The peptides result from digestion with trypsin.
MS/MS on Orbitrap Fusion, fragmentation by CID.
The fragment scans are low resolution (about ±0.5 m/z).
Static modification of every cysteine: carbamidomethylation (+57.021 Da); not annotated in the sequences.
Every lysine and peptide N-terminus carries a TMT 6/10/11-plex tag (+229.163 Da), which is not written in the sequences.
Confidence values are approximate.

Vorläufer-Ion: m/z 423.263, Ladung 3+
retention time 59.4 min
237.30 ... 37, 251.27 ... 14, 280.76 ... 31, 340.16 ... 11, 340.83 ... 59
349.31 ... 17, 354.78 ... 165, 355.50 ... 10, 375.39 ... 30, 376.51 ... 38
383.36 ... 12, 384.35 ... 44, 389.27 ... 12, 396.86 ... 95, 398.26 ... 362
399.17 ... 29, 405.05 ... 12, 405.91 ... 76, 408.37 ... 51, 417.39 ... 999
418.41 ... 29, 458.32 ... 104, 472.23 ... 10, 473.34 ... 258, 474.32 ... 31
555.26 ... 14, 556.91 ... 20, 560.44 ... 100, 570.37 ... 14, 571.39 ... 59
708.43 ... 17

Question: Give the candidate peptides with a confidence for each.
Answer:
1. VELHSPK (98%)

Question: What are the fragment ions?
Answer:
m/z 237.30: y2++
m/z 280.76: y3++
m/z 354.78: b4++
m/z 396.86: y5-H2O++
m/z 398.26: b5++
m/z 405.91: y5++
m/z 417.39: prec-H2O+++
m/z 458.32: b2
m/z 473.34: y2
m/z 474.32: y2 M+1
m/z 560.44: y3
m/z 571.39: b3
m/z 708.43: b4

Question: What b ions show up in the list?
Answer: b2, b3, b4 and b5.

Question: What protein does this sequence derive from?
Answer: EGF-like domain-containing protein (PAPYR_5068, A0ABQ8UMT4), residues 524 to 530.

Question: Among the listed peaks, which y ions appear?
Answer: y2, y3 and y5.